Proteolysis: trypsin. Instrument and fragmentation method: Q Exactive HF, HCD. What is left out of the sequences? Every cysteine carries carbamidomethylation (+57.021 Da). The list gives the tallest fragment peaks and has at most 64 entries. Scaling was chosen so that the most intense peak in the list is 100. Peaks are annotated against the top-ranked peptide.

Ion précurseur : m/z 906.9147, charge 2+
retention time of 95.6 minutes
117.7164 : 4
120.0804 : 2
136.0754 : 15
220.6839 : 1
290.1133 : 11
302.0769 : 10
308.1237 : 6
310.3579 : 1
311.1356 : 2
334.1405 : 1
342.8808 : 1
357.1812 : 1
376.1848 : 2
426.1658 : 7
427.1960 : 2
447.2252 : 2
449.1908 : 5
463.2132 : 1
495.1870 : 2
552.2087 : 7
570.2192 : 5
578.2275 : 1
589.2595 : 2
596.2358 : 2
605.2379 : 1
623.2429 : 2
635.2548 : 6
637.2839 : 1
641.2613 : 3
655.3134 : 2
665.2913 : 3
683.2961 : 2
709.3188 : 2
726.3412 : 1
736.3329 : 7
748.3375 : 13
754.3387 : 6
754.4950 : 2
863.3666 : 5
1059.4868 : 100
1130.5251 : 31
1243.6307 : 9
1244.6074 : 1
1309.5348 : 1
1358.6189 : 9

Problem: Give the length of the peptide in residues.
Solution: Residues: 16.

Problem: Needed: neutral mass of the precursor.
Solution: Neutral mass = 2 × (m/z − 1.00728) = 1811.815 Da.

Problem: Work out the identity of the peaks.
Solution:
y3	449.1908
y4	578.2275
y5	635.2548
y6	748.3375
y7	863.3666
y9	1059.4868
y10	1130.5251
y12	1358.6189
b3	308.1237
b5	570.2192
b6	683.2961
b7	754.3387
b3-H2O	290.1133
b5-H2O	552.2087
b6-H2O	665.2913
b7-H2O	736.3329
a7	726.3412
int. YF	311.1356
int. FDL	376.1848
int. YFD	426.1658
int. FDLA	447.2252
immonium F	120.0804
immonium Y	136.0754

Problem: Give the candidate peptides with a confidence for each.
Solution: GSYFDLAPVDLGENCR [confident, 99%]

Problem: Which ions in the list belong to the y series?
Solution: y3, y4, y5, y6, y7, y9, y10 and y12.